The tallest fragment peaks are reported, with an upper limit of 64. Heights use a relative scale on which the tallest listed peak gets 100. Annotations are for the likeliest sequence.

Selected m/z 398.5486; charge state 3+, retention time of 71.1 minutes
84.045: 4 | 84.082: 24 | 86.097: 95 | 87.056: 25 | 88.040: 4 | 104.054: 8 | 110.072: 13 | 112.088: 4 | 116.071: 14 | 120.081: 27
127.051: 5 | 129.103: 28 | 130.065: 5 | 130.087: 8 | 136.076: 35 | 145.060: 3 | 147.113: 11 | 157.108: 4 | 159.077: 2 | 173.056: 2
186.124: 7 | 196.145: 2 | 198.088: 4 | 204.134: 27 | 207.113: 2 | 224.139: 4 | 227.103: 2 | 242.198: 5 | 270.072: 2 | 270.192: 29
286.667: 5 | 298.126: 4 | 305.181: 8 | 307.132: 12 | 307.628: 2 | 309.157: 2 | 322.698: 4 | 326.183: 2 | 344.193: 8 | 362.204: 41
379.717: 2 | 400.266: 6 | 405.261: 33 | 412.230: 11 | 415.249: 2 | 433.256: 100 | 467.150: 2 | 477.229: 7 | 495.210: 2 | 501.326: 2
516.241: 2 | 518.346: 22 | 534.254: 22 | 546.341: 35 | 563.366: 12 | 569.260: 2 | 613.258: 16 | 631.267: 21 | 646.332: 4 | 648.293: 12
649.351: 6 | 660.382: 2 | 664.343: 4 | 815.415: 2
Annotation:
* 147.113 = y1
* 204.134 = y2
* 305.181 = y3
* 362.204 = y4
* 477.229 = y5
* 534.254 = y6
* 648.293 = y7
* 270.192 = b2
* 433.256 = b3
* 546.341 = b4
* 660.382 = b5
* 129.103 = y1-H2O
* 130.087 = y1-NH3
* 186.124 = y2-H2O
* 344.193 = y4-H2O
* 516.241 = y6-H2O
* 631.267 = y7-NH3
* 415.249 = b3-H2O
* 242.198 = a2
* 405.261 = a3
* 518.346 = a4
* 145.060 = int GD-CO
* 159.077 = int GT
* 173.056 = int GD
* 84.082 = immonium K-NH3
* 86.097 = immonium L/I
* 87.056 = immonium N
* 88.040 = immonium D
* 112.088 = immonium R-NH3
* 136.076 = immonium Y
Candidates, best first:
  RLYLNGDGTGK - 99%
PTMs: none
From protein: TNF receptor-associated factor 1 (TRAF1, Q13077)
Residues: 308-318
Residues the ladder does not order: R1-L2

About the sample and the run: The material is from Homo sapiens. Conditions of this sample: material: glioblastoma cell line cells. Method used for fragmentation: HCD.